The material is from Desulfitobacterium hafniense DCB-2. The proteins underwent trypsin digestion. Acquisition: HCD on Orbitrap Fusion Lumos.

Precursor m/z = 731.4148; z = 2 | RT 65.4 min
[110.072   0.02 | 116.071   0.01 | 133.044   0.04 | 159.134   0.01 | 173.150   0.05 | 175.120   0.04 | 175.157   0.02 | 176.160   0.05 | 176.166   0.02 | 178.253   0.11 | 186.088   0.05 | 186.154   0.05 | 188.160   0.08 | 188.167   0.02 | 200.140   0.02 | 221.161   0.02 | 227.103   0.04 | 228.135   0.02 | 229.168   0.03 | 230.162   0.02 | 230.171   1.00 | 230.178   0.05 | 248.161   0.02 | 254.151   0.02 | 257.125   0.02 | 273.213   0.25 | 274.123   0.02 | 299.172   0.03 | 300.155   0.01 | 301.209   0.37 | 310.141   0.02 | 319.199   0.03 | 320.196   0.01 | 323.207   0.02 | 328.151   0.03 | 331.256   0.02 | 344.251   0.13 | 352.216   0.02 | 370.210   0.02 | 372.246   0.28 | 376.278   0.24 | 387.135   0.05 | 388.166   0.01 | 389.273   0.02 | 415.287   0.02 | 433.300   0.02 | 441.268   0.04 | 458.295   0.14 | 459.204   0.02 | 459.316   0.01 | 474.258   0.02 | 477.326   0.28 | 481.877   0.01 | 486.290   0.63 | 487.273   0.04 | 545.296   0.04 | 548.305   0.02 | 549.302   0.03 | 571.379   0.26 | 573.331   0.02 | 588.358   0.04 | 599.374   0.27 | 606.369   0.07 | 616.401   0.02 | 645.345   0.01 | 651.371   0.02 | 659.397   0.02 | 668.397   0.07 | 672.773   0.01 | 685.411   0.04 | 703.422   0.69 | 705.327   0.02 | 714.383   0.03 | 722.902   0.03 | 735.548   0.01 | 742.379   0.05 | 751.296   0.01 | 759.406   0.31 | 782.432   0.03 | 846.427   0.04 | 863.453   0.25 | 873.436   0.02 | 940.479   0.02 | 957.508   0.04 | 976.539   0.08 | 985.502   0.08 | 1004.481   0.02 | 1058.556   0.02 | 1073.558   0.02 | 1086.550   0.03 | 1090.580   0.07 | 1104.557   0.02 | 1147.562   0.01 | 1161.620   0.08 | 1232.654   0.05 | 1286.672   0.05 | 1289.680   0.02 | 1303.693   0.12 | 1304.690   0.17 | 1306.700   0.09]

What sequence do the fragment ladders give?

In neutral form, the 2+ precursor at m/z 731.4148 has a mass of 1460.815 Da.

y series, C-terminal residue first, counted from water plus a proton (19.018):
y1 376.278: +357.260 = K(+229.16)
y2 477.326: +101.048 = T
y3 606.369: +129.043 = E
y4 703.422: +97.053 = P
y5 863.453: +160.031 = C(+57.02)
y6 976.539: +113.086 = L/I
y7 1090.580: +114.041 = N
y8 1161.620: +71.040 = A
The last y ion falls 300.20 short of MH+, which corresponds to A with the terminal +229.16

The b series is read from the N-terminus and starts from a proton (1.007):
b1 301.209: +300.202 = A with the terminal +229.16
b2 372.246: +71.037 = A
b3 486.290: +114.044 = N
b4 599.374: +113.084 = L/I
b5 759.406: +160.032 = C(+57.02)
b7 985.502: +226.096 = a gap consistent with E + P
b8 1086.550: +101.048 = T
Spacing between the final b ion and MH+ minus water: 357.26 = K(+229.16)

The match is the peptide [TMT6plex]-AANLC[Carbamidomethyl]PETK[TMT6plex]. Its calculated mass is 1460.806 Da. The mass differences alone cannot distinguish L from I.

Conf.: confident, 99%
Labelled peaks:
m/z 133.044: Imm-C(cam)
m/z 186.088: int(AN)
m/z 200.140: int(NL-CO)
m/z 227.103: int(PE)
m/z 228.135: int(NL)
m/z 230.171: whole tag
m/z 273.213: a1
m/z 274.123: int(LC[Carbamidomethyl])
m/z 299.172: int(ANL)
m/z 301.209: b1
m/z 310.141: int(PET-H2O)
m/z 328.151: int(PET)
m/z 344.251: a2
m/z 352.216: y4 2+
m/z 372.246: b2
m/z 376.278: y1
m/z 387.135: int(C[Carbamidomethyl]PE)
m/z 388.166: int(NLC[Carbamidomethyl])
m/z 458.295: a3
m/z 459.204: int(ANLC[Carbamidomethyl])
m/z 459.316: y2-H2O
m/z 477.326: y2
m/z 486.290: b3
m/z 571.379: a4
m/z 588.358: y3-H2O
m/z 599.374: b4
m/z 606.369: y3
m/z 685.411: y4-H2O
m/z 703.422: y4
m/z 722.902: precursor-NH3 2+
m/z 742.379: b5-NH3
m/z 759.406: b5
m/z 846.427: y5-NH3
m/z 863.453: y5
m/z 957.508: a7
m/z 976.539: y6
m/z 985.502: b7
m/z 1058.556: a8
m/z 1073.558: y7-NH3
m/z 1086.550: b8
m/z 1090.580: y7
m/z 1161.620: y8